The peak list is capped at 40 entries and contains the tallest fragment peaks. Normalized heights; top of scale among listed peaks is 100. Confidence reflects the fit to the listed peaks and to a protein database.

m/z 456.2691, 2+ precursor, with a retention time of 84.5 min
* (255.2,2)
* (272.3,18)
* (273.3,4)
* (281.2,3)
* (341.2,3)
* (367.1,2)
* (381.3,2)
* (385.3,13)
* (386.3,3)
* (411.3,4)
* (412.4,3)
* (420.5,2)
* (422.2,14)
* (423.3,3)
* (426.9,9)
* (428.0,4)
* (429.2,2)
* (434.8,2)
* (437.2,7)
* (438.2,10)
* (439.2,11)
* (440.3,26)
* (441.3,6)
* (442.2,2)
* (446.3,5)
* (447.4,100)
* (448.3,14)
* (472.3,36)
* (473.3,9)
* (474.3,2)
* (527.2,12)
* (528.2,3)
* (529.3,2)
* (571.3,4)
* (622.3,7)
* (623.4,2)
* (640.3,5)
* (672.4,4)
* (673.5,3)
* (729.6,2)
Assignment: (cam)-LLGDALPR
P(correct): 35%
Annotation: parent-H2O++ at 447.4; y2 at 272.3; y3 at 385.3; b5 at 527.2; y4-NH3 or b4-NH3 at 439.2; b4-H2O at 438.2; b6-H2O at 622.3; b6 at 640.3; y5 at 571.3; b5 isotope at 528.2; b3 at 341.2; y3 isotope at 386.3; y2-NH3 at 255.2; b6-H2O isotope at 623.4

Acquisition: The sample analysed here came from Amphora coffeiformis. The study identifies the proteins of the adhesive trails secreted by the gliding fouling diatom Amphora coffeaeformis. Adhesive material was analysed crude or as a gel-filtration-purified high-molecular-weight (HMW) component, either native or deglycosylated with anhydrous HF, by GeLC-MS/MS, with each gel lane cut into slices. The proteins had been digested by trypsin. Fragmentation technique: CID. Fragment tolerance: 0.5 m/z.